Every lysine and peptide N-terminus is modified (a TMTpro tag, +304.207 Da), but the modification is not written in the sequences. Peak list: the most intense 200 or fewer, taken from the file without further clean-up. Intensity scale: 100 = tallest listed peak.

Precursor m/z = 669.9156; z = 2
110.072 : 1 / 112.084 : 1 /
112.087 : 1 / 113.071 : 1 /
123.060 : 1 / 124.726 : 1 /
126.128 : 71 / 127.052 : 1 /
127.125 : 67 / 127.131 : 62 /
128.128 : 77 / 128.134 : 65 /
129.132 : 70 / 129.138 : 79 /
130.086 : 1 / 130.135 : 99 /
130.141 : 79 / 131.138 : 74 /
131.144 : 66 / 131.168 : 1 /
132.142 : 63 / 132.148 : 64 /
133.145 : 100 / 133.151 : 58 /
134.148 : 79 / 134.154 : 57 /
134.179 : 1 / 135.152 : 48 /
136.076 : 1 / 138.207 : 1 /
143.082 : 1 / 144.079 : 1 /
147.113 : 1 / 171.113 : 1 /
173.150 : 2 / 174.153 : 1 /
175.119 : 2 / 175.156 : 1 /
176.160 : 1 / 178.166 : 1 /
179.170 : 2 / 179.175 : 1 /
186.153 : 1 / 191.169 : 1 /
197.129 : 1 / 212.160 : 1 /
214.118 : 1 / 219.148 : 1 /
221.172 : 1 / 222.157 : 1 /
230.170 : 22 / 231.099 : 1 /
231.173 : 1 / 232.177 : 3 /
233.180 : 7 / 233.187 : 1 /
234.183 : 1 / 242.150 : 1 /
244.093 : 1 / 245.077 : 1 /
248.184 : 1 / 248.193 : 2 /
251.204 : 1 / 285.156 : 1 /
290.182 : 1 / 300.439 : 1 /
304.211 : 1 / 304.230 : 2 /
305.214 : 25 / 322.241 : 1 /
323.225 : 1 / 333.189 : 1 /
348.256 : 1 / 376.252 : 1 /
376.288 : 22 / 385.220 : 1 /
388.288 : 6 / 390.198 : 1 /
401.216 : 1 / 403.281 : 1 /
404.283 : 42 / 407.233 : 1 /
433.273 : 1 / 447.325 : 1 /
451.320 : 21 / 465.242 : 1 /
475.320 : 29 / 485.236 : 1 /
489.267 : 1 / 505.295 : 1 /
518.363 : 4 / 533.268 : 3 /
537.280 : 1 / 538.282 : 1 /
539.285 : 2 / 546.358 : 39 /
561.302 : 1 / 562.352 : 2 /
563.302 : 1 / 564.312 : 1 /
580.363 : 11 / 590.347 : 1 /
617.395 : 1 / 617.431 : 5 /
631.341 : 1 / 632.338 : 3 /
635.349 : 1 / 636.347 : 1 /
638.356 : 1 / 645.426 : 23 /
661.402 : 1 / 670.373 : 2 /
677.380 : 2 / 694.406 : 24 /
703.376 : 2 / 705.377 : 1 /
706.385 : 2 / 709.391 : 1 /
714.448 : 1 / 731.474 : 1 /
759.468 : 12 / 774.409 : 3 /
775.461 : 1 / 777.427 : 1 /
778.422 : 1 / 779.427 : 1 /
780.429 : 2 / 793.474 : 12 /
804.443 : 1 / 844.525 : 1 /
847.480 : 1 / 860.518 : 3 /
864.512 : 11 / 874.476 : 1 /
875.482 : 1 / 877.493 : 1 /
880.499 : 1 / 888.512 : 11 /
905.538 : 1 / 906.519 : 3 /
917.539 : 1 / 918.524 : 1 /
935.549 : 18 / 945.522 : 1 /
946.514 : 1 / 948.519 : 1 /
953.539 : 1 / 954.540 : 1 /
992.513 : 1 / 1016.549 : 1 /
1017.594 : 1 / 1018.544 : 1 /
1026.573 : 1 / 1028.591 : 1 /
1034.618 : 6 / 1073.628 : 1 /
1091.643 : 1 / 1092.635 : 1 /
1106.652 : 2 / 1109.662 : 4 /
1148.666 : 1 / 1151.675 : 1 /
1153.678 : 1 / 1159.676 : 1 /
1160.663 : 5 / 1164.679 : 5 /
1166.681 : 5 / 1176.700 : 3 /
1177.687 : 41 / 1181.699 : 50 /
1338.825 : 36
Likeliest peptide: VAAVNEK [confident]
Modifications: only the fixed ones
Error: +0.2 ppm
Intensity explained: 87%
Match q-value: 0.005
Protein: Titin (TTN, Q8WZ42)
Taxon: Homo sapiens
Order not fixed by the main ion series: none
Fragment annotation:
* 126.128 = reporter ion
* 127.125 = reporter ion
* 127.131 = reporter ion
* 128.128 = reporter ion
* 128.134 = reporter ion
* 129.132 = reporter ion
* 129.138 = reporter ion
* 130.135 = reporter ion
* 130.141 = reporter ion
* 131.138 = reporter ion
* 131.144 = reporter ion
* 132.142 = reporter ion
* 132.148 = reporter ion
* 133.145 = reporter ion
* 133.151 = reporter ion
* 134.148 = reporter ion
* 134.154 = reporter ion
* 135.152 = reporter ion
* 143.082 = internal AA
* 171.113 = internal AV
* 214.118 = internal VN
* 242.150 = internal AAV
* 244.093 = internal NE
* 285.156 = internal AVN
* 305.214 = intact tag
* 376.288 = a1
* 404.283 = b1
* 447.325 = a2
* 451.320 = y1
* 475.320 = b2
* 518.363 = a3
* 546.358 = b3
* 562.352 = y2-H2O
* 580.363 = y2
* 617.431 = a4
* 645.426 = b4
* 661.402 = precursor-NH3++
* 677.380 = y3-NH3
* 694.406 = y3
* 731.474 = a5
* 759.468 = b5
* 775.461 = y4-H2O
* 793.474 = y4
* 847.480 = y5-NH3
* 860.518 = a6
* 864.512 = y5
* 888.512 = b6
* 917.539 = y6-H2O
* 918.524 = y6-NH3
* 935.549 = y6
* 1338.825 = precursor

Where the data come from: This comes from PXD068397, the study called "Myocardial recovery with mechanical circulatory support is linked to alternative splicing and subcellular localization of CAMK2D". Material from Homo sapiens was analysed. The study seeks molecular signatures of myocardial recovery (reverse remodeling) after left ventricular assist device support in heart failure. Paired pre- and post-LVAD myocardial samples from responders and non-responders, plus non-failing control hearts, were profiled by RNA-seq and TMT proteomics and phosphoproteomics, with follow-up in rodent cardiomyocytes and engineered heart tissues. Digestion was done with trypsin. Measurements were performed with Q Exactive HF-X as the instrument. Fragment peaks have been charge-reduced to 1+ wherever their charge could be determined.